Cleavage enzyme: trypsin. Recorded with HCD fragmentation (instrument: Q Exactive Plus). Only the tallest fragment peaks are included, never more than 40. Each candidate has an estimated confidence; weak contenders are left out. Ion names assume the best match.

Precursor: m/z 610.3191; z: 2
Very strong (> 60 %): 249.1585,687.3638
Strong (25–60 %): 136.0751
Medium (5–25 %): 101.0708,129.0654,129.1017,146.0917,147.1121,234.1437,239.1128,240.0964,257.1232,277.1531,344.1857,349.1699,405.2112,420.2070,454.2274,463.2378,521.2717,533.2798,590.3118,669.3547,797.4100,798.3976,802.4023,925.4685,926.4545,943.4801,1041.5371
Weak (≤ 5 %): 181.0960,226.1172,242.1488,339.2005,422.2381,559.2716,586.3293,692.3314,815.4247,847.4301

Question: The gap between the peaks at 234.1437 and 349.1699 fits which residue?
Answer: The gap amounts to 115.0262; the matching residue is aspartate (D) at residue mass 115.0269.

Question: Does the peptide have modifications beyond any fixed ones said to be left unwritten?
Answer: Nope.

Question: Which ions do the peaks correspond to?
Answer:
| m/z | ion |
|---|---|
| 101.07 | immonium Q |
| 129.10 | y1-H2O |
| 136.08 | immonium Y |
| 147.11 | y1 |
| 226.12 | int(QP) |
| 234.14 | y2 |
| 242.15 | int(IQ) |
| 249.16 | a2 |
| 257.12 | int(QQ) |
| 277.15 | b2 |
| 339.20 | int(PGIA) |
| 344.19 | y7^2+ |
| 349.17 | y3 |
| 405.21 | b3 |
| 420.21 | y4 |
| 454.23 | int(PGIAD) |
| 463.24 | y9-H2O^2+ |
| 590.31 | y6 |
| 669.35 | y7-H2O |
| 687.36 | y7 |
| 797.41 | y8-H2O |
| 798.40 | y8-NH3 |
| 815.42 | y8 |
| 925.47 | y9-H2O |
| 926.45 | y9-NH3 |
| 943.48 | y9 |

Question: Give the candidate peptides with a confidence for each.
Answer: YIQQPGIADSK
Confidence: near certain
Competing matches: none found

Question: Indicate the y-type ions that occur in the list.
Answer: y1, y2, y3, y4, y6, y7, y8 and y9.

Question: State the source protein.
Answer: FAD:protein FMN transferase (apbE, A5F5Y3), residues 39 to 49.